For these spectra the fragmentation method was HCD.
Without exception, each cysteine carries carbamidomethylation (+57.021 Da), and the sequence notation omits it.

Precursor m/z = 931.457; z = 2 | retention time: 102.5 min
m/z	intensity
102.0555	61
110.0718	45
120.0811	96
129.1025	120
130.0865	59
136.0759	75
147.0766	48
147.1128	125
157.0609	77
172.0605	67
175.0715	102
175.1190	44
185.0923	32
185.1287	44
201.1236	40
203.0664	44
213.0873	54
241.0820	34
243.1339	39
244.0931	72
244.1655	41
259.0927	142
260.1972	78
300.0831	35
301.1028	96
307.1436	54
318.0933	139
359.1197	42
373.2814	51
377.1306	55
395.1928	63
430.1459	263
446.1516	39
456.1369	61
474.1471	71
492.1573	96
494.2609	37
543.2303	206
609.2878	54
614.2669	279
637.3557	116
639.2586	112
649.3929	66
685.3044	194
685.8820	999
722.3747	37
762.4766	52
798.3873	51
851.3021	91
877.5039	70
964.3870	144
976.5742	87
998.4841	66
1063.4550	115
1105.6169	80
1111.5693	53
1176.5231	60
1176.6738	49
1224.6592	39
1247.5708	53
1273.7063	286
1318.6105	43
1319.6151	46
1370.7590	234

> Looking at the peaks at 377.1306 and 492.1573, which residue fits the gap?
The distance between the peaks is 115.0267, which fits the residue mass of aspartate (D), 115.0269.

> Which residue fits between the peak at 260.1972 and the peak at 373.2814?
They sit 113.0842 apart, and that matches leucine or isoleucine (L/I) (residue mass 113.0841).

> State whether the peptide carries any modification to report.
No, none.

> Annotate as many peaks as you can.
147.1128 [y1], 260.1972 [y2], 373.2814 [y3], 649.3929 [y5], 762.4766 [y6], 877.5039 [y7], 976.5742 [y8], 1105.6169 [y9], 1273.7063 [y11], 637.3557 [y11^2+], 1370.7590 [y12], 685.8820 [y12^2+], 175.0715 [b2], 377.1306 [b4], 492.1573 [b5], 129.1025 [y1-H2O], 130.0865 [y1-NH3], 157.0609 [b2-H2O], 244.0931 [b3-H2O], 359.1197 [b4-H2O], 474.1471 [b5-H2O], 147.0766 [a2], 185.0923 [int. DP-CO], 203.0664 [int. SD], 213.0873 [int. DP], 243.1339 [int. EL], 300.0831 [int. SDD-H2O], 318.0933 [int. SDD], 395.1928 [int. PPAE], 494.2609 [int. PPAEV], 609.2878 [int. PPAEVD], 102.0555 [immonium E], 120.0811 [immonium F]

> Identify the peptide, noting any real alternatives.
SSSDDPPAEVDIFELLK
Certainty: very strong, 99%
Alternative assignments: none

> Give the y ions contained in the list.
y1, y2, y3, y5, y6, y7, y8, y9, y11 and y12.

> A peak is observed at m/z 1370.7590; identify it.
The m/z 1370.7590 peak is y12, meaning the last 12 residues (PPAEVDIFELLK), charge 1+.

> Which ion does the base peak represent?
It is y12^2+ at m/z 685.8820: the last 12 residues (PPAEVDIFELLK), charge 2+.